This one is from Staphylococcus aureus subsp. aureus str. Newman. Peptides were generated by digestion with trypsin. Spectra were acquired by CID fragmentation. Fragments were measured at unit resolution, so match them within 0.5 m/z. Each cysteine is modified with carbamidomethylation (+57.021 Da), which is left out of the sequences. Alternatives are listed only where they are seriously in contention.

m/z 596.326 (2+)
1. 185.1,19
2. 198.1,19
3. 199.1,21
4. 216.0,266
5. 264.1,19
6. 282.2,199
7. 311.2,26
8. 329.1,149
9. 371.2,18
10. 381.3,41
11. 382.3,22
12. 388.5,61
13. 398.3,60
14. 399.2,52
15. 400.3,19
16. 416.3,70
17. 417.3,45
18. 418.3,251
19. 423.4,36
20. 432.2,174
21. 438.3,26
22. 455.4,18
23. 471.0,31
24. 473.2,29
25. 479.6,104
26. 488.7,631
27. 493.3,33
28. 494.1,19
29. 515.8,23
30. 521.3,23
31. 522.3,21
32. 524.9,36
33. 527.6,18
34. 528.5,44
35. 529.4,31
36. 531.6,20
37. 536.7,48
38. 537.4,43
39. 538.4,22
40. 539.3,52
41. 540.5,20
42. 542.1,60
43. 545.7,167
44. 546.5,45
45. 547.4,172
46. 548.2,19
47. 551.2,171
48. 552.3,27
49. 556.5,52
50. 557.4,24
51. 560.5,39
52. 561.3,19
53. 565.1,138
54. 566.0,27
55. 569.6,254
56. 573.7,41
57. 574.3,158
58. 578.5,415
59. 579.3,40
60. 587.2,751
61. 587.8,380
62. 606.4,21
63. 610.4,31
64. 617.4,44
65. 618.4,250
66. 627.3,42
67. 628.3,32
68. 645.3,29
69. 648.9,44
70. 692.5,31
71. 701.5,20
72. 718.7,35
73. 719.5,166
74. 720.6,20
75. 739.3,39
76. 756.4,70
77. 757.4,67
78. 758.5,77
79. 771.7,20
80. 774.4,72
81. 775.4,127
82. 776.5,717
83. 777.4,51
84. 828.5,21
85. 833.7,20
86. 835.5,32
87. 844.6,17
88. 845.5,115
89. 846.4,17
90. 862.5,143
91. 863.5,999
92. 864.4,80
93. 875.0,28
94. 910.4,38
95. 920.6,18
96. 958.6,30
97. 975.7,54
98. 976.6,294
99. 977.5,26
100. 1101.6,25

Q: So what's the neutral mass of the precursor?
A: First m/z − 1.00728, then × 2: 1190.637 Da.

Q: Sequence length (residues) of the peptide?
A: The peptide is 11 residues long.

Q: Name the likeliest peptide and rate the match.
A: TNLSGTAEK(+8.01)PR(+10.01) (prob. 99%)

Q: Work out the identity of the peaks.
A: {"185.1": "y1", "198.1": "b2-H2O", "199.1": "b2-NH3", "216.0": "b2", "282.2": "y2", "311.2": "b3-H2O", "329.1": "b3", "398.3": "b4-H2O", "416.3": "b4", "418.3": "y3", "432.2": "y8++", "473.2": "b5", "488.7": "y9++", "547.4": "y4", "548.2": "y4 isotope", "574.3": "b6", "587.2": "precursor-H2O++", "618.4": "y5", "627.3": "b7-H2O", "645.3": "b7", "701.5": "y6-H2O", "719.5": "y6", "720.6": "y6 isotope", "756.4": "b8-H2O", "758.5": "y7-H2O", "774.4": "b8", "776.5": "y7", "777.4": "y7 isotope", "845.5": "y8-H2O", "863.5": "y8", "864.4": "y8 isotope", "910.4": "b9", "958.6": "y9-H2O", "976.6": "y9", "977.5": "y9 isotope"}

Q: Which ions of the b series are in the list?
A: b2, b3, b4, b5, b6, b7, b8 and b9.